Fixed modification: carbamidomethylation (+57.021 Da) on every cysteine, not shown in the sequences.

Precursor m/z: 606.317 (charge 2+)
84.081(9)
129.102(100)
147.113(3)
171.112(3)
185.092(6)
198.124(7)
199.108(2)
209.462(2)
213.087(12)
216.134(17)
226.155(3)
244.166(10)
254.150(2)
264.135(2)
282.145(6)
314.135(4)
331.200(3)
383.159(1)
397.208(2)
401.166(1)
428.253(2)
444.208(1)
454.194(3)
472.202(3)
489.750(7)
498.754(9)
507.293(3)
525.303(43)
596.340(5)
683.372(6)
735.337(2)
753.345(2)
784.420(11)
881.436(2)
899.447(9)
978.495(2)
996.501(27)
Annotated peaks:
Imm-K-NH3: 84.08
y1-H2O: 129.10
y1: 147.11
PS internal: 185.09
b2-H2O: 198.12
b2-NH3: 199.11
PD internal: 213.09
b2: 216.13
y2-H2O: 226.16
y2: 244.17
PPS-H2O internal: 264.14
PPS internal: 282.15
PDT internal: 314.14
y3: 331.20
PDTS internal: 401.17
y4: 428.25
PDTSA internal: 472.20
y10-H2O++: 489.75
y10++: 498.75
y5-H2O: 507.29
y5: 525.30
y6: 596.34
y7: 683.37
y8: 784.42
b9: 881.44
y9: 899.45
y10-H2O: 978.50
y10: 996.50
Putative peptide: SKPDTSAPPSPK (near certain)
PTMs: none | Theoretical neutral mass: 1210.6194 Da | Intensity explained: 94% | Backbone bonds with an ion: 10 of 11 | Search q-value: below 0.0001 | Observed mass: 1210.619 Da | Order not fixed by the main ion series: S1-K2

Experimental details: This one is from Felis catus. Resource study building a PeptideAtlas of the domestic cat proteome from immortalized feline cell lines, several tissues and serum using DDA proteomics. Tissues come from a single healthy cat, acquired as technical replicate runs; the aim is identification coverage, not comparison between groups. The sample was digested using trypsin. The mass spectrometer used was Q Exactive HF, with HCD as the fragmentation method.